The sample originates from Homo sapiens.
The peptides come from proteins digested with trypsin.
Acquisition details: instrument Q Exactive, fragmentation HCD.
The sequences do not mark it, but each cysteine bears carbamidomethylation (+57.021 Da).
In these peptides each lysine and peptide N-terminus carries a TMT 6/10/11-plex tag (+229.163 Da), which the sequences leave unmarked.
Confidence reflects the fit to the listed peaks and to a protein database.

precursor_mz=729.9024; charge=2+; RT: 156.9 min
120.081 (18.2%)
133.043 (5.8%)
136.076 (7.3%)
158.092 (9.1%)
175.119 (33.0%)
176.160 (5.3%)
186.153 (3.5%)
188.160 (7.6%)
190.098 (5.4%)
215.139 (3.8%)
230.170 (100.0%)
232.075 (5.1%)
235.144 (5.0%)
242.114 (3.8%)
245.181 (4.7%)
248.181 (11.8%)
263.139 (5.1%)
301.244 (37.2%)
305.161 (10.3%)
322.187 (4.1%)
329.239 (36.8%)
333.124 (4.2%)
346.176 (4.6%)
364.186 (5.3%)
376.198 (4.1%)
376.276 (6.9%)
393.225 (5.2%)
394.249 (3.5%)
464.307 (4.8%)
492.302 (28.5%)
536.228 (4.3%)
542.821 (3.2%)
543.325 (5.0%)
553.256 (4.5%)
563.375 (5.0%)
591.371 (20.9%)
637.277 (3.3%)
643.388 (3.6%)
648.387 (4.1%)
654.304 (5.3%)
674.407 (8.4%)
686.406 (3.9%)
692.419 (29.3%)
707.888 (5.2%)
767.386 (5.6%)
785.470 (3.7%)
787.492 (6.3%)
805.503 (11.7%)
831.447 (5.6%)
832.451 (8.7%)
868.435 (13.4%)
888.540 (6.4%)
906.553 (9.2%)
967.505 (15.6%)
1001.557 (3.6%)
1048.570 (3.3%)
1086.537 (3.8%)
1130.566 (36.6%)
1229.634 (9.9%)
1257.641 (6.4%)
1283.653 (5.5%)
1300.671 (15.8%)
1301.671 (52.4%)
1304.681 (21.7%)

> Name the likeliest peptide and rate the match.
VYVTLTCAFR
Chance of being right: 99%

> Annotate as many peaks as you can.
immonium F at 120.081; immonium C(cam) at 133.043; immonium Y at 136.076; y1-NH3 at 158.092; y1 at 175.119; internal TL at 215.139; cleaved tag at 230.170; internal CA at 232.075; internal YV-CO at 235.144; internal YV at 263.139; a1 at 301.244; y2-NH3 at 305.161; y2 at 322.187; b1 at 329.239; internal TCA at 333.124; internal YVT-H2O at 346.176; internal YVT at 364.186; y3-NH3 at 376.198; y3 at 393.225; a2 at 464.307; b2 at 492.302; y4-NH3 at 536.228; y4 at 553.256; a3 at 563.375; b3 at 591.371; y5-NH3 at 637.277; y5 at 654.304; b4-H2O at 674.407; b4 at 692.419; y6 at 767.386; b5-H2O at 787.492; b5 at 805.503; y7 at 868.435; b6-H2O at 888.540; b6 at 906.553; y8 at 967.505; b7-H2O at 1048.570; y9 at 1130.566

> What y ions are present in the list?
y1, y2, y3, y4, y5, y6, y7, y8 and y9.

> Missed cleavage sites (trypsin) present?
It has none.

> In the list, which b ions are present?
b1, b2, b3, b4, b5 and b6.

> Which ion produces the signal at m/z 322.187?
m/z 322.187, ion y2, the last 2 residues (FR), charge 1+.